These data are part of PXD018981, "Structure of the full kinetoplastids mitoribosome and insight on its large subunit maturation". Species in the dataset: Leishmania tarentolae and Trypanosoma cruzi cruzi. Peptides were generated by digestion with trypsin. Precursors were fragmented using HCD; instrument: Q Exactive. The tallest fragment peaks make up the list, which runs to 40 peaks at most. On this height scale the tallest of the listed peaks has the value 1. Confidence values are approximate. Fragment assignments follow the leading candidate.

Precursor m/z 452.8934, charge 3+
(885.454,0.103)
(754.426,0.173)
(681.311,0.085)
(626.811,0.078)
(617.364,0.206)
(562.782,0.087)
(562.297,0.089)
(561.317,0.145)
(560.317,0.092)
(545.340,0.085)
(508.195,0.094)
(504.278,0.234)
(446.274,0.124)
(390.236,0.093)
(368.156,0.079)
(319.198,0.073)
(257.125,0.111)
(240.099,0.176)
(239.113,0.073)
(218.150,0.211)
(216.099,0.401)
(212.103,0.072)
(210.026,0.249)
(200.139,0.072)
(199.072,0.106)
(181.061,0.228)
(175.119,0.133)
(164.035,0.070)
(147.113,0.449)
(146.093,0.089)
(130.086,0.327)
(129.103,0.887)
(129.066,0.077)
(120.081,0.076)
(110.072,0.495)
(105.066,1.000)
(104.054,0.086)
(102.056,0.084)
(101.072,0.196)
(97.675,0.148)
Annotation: 101.072 (Q immonium); 104.054 (M immonium); 110.072 (H immonium); 129.103 (y1-H2O); 130.086 (y1-NH3); 147.113 (y1); 199.072 (b2-NH3); 200.139 (y2-H2O); 216.099 (b2); 218.150 (y2); 257.125 (int. QQ); 319.198 (y3); 390.236 (y4); 504.278 (y5); 562.782 (y10-NH3++); 617.364 (y6); 626.811 (y11-NH3++); 754.426 (y7)
Suggested sequence: SQQQMHLNATAK (prob. 99%)
Monoisotopic mass: 1355.6616 Da | Backbone bonds with an ion: 8 of 11 | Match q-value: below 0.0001